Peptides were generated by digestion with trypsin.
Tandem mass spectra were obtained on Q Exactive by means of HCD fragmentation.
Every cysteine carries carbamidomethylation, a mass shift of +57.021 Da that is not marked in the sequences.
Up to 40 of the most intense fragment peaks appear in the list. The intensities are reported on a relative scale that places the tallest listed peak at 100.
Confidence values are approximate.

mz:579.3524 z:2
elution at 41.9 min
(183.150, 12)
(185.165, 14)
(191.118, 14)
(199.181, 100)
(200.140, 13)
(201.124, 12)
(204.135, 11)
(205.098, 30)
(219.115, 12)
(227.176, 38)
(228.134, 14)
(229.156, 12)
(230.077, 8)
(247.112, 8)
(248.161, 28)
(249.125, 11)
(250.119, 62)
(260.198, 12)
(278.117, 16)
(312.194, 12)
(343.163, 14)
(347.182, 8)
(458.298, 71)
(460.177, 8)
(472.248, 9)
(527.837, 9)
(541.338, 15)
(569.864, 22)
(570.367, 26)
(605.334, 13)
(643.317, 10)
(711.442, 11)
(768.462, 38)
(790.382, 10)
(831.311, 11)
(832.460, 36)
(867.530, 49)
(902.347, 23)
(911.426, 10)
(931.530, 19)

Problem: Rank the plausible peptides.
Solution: IIVGGIM(ox)PITK (confidence 99%)

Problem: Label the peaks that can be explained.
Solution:
199.18  a2
458.30  y4
867.53  y9-CH4SO
227.18  b2
768.46  y8-CH4SO
832.46  y8
248.16  y2
931.53  y9
541.34  y5-CH4SO
228.13  internal GGI
605.33  y5
312.19  internal PIT
711.44  y7-CH4SO

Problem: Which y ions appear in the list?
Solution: y2, y4, y5, y8 and y9.

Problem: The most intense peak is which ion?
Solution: m/z 199.181: a2, the first 2 residues (II), charge 1+, minus CO.

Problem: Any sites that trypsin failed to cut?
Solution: The peptide contains none.

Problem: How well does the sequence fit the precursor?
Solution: m/z calculated: 579.3518. Resulting error: +1.1 ppm.